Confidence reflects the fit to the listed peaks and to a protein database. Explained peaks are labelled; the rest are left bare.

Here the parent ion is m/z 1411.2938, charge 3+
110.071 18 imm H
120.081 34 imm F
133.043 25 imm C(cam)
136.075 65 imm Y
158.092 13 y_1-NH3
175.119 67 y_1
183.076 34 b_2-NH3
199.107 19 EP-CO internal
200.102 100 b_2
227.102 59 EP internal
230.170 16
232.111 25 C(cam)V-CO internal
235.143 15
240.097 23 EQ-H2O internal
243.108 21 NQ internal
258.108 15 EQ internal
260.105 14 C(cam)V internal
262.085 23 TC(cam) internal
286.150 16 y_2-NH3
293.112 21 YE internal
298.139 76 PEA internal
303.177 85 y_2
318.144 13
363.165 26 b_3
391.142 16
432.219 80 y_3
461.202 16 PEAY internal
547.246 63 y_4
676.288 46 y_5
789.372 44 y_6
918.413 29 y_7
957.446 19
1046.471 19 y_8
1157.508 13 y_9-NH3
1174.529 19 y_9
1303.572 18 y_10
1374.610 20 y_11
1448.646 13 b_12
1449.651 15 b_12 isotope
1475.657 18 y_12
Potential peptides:
#1 AQYEPLFHM(ox)LSDPEAYVFTC(cam)VNQTAEQQELEDEQR: 0.85
Formula: C183H271N47O65S2 | Theoretical neutral mass: 4230.8787 Da | Precursor mass error: -4.5 ppm | Share of listed intensity explained: 94%

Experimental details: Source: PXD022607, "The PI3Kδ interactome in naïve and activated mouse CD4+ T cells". Sample: Mus musculus. Conditions of this sample: material: CD4+ T cell blasts; extract: streptavidin affinity purification; mixed: p110δ-AviTag vs control pull-down, unstimulated vs TCR-stimulated. Enzyme: trypsin. Spectra from Q Exactive Plus, fragmentation method HCD.